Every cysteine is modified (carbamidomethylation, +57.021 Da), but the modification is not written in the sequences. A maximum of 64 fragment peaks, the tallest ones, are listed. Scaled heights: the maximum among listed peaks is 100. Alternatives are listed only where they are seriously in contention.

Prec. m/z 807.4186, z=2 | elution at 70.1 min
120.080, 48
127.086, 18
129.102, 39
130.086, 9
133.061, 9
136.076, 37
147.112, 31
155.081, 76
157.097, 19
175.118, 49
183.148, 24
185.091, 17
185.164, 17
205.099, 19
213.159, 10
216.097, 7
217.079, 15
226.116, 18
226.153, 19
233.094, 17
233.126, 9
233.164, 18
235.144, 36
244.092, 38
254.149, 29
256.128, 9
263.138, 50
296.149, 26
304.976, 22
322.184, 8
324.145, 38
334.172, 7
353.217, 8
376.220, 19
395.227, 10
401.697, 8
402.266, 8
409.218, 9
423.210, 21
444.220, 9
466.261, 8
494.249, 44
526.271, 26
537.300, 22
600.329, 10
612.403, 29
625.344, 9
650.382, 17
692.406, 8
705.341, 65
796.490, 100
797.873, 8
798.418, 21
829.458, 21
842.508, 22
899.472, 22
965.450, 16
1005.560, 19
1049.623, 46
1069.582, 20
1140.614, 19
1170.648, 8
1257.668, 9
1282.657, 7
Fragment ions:
Imm-F	120.080
y1+	175.118
a2+	216.097
b2+	244.092
y2+	322.184
y3+	409.218
y6+	692.406
prec-H2O++	798.418
y7+	829.458
y11+	1257.668
Interpretation: DQLSQNVHALVSFR
Certainty: 99%
Not ruled out: none
Modified residues: none
Calculated mass: 1612.8322 Da
Precursor error: -5.9 ppm
Explained intensity: 15%
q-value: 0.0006
Protein match: SH2 domain-containing protein 5 (Sh2d5, Q8JZW5)
Position in protein: 189-202
Protein's organism: Mus musculus
Probably mixed in: HWVAPGGPYSSETPGVPSPIAALK, charge 3, m/z 806.75; its peaks: y1+ 147.112, b2+ 324.145, b3+ 423.210, b4+ 494.249, y6+ 612.403, b7+ 705.341, y8+ 796.490

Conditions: The sample comes from Mus musculus. Sample conditions: material: male germ cells; fraction: fraction 4. The proteins were cleaved with trypsin. The spectra come from Q Exactive HF, and fragmentation was by HCD.